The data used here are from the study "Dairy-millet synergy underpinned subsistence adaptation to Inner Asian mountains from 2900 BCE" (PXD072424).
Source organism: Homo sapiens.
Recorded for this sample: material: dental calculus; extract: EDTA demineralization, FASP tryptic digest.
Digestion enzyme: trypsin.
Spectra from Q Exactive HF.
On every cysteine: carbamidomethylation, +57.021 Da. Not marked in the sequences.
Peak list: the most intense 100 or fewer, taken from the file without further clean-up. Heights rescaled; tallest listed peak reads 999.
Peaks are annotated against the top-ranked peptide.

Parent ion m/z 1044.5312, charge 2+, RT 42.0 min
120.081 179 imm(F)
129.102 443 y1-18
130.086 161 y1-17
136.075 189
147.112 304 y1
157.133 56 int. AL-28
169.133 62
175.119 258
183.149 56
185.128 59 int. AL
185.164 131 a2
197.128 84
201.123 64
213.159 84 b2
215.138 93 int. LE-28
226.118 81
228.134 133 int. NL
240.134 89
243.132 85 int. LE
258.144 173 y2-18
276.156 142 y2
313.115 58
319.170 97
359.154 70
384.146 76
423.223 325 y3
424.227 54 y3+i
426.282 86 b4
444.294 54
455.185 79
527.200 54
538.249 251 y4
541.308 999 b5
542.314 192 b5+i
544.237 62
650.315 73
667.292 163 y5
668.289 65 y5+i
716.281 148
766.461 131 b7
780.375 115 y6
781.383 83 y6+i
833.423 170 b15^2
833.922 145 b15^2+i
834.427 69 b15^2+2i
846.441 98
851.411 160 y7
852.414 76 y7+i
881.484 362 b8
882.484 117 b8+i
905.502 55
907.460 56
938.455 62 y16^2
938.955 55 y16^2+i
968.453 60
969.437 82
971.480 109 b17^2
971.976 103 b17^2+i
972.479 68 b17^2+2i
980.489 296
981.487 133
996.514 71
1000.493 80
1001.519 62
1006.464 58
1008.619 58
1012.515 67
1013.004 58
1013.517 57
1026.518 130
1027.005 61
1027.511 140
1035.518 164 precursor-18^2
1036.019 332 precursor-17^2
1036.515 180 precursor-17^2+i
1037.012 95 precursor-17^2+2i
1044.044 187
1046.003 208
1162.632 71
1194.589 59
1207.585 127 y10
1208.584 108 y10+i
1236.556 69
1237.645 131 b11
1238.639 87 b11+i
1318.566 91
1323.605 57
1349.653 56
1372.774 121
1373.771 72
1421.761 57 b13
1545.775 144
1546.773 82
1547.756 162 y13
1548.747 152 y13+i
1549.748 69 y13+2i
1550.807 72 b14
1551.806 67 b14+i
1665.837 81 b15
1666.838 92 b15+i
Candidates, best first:
#1 LVGRDPKN(+0.98)NLEALEDFEK (0.98)
Chemical formula: C91H146N24O32
Theoretical neutral mass: 2087.0535 Da
Explained intensity: 64%
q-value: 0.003
Order not shown by the fragments: L1-V2, G3-R4, P6-K7, N9-E11